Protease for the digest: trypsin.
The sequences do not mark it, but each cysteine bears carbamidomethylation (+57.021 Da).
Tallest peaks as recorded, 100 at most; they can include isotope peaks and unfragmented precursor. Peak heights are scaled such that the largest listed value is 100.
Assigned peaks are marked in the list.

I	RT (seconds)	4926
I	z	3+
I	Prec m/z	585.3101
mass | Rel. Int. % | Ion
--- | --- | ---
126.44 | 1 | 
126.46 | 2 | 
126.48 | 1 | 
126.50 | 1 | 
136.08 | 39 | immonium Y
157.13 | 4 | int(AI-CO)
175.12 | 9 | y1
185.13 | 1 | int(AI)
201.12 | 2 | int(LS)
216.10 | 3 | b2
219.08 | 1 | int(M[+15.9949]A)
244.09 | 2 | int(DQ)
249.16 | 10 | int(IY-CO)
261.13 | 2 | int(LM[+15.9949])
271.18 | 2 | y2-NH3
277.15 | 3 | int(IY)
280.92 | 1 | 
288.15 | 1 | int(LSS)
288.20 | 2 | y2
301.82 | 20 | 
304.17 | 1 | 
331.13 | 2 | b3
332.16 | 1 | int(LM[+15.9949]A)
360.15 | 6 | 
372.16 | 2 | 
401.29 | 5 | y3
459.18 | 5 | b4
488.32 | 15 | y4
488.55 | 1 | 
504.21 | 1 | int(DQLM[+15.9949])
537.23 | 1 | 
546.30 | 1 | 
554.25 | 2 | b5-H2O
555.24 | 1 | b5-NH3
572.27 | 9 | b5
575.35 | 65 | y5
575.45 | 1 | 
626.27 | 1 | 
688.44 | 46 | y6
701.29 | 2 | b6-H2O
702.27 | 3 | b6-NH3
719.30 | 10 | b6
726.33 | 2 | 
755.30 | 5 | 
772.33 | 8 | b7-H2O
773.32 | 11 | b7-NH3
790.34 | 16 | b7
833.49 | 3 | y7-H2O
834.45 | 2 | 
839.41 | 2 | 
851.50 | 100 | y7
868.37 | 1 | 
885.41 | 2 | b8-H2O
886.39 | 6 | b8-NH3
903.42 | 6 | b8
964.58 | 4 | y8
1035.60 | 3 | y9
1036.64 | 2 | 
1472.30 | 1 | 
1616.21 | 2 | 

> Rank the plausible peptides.
- TNDQLM[+15.9949]AIYLSSLIR (99%)

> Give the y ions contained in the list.
y1, y2, y3, y4, y5, y6, y7, y8 and y9.

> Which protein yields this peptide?
MPN domain-containing protein (SMACR_02307, A0A8S9A0N4), residues 274 to 288.